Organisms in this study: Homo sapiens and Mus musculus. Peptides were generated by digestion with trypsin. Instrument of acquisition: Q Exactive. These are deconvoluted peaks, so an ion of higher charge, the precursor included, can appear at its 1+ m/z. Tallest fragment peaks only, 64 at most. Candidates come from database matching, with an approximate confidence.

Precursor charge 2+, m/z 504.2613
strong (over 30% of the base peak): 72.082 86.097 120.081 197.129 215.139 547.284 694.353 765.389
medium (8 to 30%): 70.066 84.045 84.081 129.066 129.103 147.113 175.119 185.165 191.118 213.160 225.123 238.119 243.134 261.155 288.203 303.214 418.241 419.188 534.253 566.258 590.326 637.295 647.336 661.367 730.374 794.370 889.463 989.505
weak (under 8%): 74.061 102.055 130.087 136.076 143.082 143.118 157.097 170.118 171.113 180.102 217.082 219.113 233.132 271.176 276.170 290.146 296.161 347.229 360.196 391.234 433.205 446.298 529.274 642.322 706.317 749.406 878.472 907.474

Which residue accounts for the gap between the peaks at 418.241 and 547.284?
The interval measures 129.043 and matches glutamate (E), residue mass 129.043.

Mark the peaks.
imm. E-18 = 84.045 | imm. K-17 = 84.081 | imm. L/I = 86.097 | a1 = 102.055 | imm. F = 120.081 | y1-18 = 129.103 | y1-17 = 130.087 | y1 = 147.113 | internal-AF-28 = 191.118 | a2 = 215.139 | internal-AF = 219.113 | b2-18 = 225.123 | b2 = 243.134 | b3-18 = 296.161 | y2 = 303.214 | y3 = 418.241 | y4-18 = 529.274 | y4 = 547.284 | y5 = 694.353 | y6 = 765.389 | y7 = 878.472

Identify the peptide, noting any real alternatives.
EIAFEDRK
Estimated probability: 99%
Not ruled out: none found

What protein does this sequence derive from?
Filamin-C (FLNC, Q14315, Homo sapiens), residues 2358 to 2365 (not unique: other genes encoding it, 1).

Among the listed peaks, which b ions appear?
b2.

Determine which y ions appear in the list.
y1, y2, y3, y4, y5, y6 and y7.

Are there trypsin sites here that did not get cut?
1: after R7.